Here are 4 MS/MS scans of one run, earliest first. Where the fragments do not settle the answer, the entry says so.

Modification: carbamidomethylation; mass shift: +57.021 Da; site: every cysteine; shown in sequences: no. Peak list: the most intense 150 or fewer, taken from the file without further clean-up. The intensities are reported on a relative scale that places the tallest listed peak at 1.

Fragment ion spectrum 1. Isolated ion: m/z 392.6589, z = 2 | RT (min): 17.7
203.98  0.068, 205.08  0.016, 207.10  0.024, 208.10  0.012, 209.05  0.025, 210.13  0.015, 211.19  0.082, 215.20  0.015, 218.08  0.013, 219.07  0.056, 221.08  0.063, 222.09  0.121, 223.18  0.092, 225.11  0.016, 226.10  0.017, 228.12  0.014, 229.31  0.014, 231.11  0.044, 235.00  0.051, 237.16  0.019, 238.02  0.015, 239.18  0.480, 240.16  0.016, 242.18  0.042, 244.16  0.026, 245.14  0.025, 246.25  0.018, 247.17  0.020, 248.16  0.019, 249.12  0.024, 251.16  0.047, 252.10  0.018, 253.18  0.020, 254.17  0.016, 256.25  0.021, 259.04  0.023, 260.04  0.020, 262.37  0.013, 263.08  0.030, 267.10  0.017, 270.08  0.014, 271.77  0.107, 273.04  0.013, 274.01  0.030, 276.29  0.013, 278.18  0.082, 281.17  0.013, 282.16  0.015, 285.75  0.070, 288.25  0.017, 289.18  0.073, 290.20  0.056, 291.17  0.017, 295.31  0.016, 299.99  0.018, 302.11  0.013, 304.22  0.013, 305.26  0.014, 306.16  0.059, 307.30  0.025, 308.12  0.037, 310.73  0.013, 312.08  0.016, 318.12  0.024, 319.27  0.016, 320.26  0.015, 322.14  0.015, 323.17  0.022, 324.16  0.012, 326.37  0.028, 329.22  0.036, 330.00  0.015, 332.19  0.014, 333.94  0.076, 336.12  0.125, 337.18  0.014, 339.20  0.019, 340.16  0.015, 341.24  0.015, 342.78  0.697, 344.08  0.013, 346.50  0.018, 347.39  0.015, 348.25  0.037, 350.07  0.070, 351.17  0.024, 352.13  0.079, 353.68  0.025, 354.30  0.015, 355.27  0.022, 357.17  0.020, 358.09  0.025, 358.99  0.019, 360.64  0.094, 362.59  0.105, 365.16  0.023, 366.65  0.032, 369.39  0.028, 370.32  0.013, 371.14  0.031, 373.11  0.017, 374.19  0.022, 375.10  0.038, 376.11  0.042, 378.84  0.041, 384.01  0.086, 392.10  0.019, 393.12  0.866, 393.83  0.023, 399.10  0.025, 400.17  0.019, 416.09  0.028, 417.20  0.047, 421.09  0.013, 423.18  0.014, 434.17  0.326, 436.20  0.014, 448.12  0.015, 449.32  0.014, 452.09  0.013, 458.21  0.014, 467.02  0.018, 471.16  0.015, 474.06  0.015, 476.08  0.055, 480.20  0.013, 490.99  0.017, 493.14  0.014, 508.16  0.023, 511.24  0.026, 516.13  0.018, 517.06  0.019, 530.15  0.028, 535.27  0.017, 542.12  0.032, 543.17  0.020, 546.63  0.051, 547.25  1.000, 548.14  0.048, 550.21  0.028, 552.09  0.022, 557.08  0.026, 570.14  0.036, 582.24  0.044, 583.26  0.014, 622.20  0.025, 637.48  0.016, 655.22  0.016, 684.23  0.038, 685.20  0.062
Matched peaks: none
ID: unknown

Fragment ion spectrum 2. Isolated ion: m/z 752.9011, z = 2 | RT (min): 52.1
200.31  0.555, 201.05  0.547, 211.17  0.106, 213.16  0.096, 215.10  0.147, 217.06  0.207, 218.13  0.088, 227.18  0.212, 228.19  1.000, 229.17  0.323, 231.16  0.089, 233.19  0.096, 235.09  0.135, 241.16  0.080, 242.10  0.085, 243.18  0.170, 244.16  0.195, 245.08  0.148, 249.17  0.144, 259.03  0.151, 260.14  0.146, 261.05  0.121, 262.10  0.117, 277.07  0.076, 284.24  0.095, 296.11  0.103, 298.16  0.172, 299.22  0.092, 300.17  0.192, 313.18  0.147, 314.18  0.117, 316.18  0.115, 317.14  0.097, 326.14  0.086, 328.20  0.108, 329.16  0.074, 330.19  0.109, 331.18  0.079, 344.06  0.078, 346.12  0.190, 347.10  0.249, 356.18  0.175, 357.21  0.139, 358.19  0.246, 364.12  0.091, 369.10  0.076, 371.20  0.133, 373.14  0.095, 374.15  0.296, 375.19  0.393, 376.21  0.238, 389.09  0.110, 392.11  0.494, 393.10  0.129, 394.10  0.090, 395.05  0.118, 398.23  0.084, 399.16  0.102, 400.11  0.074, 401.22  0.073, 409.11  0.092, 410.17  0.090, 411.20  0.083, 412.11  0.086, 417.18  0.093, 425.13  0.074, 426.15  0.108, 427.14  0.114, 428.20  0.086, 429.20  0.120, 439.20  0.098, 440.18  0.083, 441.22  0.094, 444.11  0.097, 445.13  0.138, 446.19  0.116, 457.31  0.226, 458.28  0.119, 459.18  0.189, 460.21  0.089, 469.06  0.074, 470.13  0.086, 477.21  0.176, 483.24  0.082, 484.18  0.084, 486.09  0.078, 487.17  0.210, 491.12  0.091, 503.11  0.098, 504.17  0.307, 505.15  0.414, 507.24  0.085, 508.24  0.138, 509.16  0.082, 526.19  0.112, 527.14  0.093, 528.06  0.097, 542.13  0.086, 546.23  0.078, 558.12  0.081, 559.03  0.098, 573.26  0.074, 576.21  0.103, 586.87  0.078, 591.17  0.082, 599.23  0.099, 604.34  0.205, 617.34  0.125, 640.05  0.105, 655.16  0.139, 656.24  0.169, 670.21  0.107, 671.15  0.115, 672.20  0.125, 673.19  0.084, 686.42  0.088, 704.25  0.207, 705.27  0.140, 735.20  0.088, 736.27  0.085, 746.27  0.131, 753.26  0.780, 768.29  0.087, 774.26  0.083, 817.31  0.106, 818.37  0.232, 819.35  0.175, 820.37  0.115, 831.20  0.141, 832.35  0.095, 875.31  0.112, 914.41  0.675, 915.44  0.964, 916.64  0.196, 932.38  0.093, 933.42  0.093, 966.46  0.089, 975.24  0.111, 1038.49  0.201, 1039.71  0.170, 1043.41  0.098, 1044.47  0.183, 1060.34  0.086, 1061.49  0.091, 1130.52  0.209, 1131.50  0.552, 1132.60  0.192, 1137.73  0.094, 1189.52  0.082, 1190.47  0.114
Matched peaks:
y2 +IK 260.14
y3 +E 389.09
y4 +D 504.17
y5 +I 617.34
y6 +S 704.25
y7 +L 817.31
y8 +P 914.41
y9 +E 1043.41
y10 +S 1130.52
b2 +NI 228.19
b3 +F 375.19
b5 +SE 591.17
y2-H2O 242.10
y3-H2O 371.20
y4-H2O 486.09
y4-NH3 487.17
y5-H2O 599.23
b3-NH3 358.19
b4-H2O 444.11
b4-NH3 445.13
b5-H2O 573.26
b6-H2O 670.21
a3 347.10
ID: NIFSEPLSIDEIK (99%)

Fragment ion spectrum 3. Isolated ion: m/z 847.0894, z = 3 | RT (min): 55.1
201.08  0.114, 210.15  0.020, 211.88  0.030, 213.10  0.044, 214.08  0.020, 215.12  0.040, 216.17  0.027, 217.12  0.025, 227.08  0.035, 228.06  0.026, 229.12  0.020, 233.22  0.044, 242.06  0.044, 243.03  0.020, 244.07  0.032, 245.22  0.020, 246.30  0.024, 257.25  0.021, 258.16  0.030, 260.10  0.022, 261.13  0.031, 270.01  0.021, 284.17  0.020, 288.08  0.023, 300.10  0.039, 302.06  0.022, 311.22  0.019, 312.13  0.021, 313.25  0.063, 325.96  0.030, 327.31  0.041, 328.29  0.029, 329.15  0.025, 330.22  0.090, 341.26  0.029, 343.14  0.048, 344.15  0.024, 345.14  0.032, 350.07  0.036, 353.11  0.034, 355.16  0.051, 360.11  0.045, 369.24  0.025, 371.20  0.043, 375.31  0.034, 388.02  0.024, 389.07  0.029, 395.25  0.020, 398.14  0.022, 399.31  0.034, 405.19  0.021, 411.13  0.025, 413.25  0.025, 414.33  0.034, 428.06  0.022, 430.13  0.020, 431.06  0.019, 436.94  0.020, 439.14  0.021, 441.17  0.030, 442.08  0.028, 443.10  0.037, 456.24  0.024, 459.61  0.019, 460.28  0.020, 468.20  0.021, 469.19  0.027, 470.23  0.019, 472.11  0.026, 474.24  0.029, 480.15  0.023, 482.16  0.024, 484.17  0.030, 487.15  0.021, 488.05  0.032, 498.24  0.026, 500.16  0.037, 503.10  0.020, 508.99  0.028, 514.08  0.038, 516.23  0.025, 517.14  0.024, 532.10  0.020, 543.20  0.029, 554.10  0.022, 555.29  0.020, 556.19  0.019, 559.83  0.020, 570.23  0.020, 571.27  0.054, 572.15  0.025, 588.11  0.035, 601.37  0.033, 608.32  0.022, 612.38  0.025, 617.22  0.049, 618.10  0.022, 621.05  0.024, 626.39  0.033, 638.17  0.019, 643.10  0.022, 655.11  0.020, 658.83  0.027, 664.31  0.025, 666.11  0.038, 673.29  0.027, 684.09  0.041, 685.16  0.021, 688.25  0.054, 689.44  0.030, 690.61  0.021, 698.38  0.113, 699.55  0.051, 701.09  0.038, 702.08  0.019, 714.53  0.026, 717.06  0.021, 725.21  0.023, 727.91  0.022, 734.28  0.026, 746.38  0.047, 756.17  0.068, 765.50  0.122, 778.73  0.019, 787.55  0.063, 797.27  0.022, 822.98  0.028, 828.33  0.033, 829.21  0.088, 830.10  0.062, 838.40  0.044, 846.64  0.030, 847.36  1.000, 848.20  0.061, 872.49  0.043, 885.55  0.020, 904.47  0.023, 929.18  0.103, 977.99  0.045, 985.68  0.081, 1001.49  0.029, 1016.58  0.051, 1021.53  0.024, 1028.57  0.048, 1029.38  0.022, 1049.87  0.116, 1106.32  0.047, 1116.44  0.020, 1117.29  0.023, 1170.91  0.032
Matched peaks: none
ID: none found

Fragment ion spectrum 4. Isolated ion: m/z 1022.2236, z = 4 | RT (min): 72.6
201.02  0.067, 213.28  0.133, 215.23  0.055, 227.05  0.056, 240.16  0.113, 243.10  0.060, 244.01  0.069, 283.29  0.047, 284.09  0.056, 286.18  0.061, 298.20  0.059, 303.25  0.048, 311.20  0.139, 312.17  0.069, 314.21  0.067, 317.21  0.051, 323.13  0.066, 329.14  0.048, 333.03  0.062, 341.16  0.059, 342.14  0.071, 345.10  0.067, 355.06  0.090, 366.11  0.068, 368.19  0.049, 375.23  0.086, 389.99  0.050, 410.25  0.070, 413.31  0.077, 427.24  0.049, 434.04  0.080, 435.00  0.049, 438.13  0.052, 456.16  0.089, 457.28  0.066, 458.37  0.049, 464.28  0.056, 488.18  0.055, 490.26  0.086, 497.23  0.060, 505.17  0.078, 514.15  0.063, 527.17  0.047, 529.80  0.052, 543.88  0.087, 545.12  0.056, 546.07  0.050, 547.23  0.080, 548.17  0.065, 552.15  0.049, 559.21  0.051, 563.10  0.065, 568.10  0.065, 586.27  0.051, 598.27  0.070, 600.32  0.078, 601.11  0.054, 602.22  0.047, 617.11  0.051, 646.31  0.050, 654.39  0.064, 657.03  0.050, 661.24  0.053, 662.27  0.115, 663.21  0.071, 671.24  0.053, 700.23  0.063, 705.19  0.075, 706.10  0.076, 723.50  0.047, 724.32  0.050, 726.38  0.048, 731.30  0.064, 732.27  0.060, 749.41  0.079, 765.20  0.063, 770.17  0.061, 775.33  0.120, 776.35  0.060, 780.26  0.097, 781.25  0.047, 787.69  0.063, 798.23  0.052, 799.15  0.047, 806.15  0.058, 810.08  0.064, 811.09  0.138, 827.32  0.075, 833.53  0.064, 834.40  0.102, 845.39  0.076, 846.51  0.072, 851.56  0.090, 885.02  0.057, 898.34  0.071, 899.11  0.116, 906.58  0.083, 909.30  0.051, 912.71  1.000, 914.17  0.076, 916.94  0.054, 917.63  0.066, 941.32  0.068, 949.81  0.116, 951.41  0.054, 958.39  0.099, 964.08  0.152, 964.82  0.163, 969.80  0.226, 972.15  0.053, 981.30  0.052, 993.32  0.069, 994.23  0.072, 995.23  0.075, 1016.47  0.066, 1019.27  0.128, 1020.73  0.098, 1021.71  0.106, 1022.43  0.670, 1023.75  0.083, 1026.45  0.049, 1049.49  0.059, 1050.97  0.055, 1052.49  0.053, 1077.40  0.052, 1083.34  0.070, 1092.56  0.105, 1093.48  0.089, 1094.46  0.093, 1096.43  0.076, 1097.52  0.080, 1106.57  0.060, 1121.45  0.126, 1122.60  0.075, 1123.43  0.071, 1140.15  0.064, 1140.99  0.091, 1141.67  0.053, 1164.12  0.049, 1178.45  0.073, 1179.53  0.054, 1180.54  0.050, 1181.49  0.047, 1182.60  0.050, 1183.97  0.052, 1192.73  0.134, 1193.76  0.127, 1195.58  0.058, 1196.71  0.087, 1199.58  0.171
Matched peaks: none
ID: not identified

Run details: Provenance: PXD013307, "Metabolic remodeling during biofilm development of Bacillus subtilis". The sample derives from Bacillus subtilis subsp. subtilis NCIB 3610 = ATCC 6051 = DSM 10. Recorded for this sample: strain: NCIB 3610; material: pellicle biofilm cells; time: 28 h. Digestion enzyme: trypsin. Fragmentation mode: HCD. Fragment masses are of low resolution, good to about 0.5 m/z.